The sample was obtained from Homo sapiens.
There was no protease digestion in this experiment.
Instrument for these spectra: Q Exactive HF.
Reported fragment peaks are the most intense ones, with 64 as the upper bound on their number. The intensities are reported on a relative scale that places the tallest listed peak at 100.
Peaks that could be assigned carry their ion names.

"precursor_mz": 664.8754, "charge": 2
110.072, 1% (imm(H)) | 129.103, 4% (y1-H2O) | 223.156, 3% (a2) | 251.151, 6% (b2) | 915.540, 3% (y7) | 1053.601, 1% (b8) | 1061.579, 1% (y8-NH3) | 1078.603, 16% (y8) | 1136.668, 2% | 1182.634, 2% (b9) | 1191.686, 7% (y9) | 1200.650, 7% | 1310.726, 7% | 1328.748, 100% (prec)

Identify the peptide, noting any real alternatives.
HLYNQKLREK
Certainty: 99%
Runners-up: none found